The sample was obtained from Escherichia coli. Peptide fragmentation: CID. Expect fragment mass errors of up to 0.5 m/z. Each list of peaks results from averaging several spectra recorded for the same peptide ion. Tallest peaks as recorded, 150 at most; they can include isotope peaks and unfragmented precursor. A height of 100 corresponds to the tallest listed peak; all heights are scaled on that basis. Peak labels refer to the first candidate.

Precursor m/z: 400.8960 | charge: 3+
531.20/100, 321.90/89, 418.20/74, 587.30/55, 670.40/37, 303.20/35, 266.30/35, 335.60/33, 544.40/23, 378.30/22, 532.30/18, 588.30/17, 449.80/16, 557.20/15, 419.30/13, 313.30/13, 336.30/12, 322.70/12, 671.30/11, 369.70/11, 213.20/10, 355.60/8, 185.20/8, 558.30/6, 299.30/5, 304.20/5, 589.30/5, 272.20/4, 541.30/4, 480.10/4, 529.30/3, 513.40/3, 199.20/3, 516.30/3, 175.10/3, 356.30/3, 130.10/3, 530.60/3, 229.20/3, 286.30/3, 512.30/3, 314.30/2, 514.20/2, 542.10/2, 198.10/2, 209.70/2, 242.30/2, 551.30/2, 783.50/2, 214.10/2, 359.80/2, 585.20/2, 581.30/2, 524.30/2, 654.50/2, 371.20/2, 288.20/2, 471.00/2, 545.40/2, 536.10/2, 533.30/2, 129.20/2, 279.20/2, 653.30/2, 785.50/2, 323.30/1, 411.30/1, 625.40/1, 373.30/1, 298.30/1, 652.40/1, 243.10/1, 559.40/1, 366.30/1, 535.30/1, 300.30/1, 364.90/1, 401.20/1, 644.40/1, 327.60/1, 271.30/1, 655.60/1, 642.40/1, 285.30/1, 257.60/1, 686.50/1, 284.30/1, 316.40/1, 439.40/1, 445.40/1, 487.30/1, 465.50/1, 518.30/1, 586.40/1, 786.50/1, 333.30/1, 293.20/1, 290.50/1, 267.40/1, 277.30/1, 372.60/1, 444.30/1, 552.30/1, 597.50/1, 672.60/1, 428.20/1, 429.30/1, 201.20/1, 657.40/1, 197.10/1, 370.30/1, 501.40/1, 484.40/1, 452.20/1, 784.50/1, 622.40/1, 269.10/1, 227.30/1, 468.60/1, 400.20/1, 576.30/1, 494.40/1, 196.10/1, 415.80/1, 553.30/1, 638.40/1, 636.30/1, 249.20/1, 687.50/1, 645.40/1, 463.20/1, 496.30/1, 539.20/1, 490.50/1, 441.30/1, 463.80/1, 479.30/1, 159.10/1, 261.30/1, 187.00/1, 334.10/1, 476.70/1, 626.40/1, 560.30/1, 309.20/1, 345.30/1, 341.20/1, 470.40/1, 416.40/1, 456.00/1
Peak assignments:
y1	175.10
y2	303.20
y3	418.20
y3++	209.70
y4	531.20
y4++	266.30
y8++	544.40
b2	242.30
b4	557.20
b5	670.40
b5++	335.60
b6	783.50
b7++	449.80
y3 iso1	419.30
y4 iso1	532.30
b4 iso1	558.30
b5 iso1	671.30
b6 iso1	784.50
Proposed sequence: IKEWILDQR, probability 0.99
Mods: none
Share of listed intensity explained: 50%
Cleavages seen: 7 of 8
Protein: Ribosomal large subunit pseudouridine synthase D (rluD, P33643)
Residues: 36-44
Taxon: Escherichia coli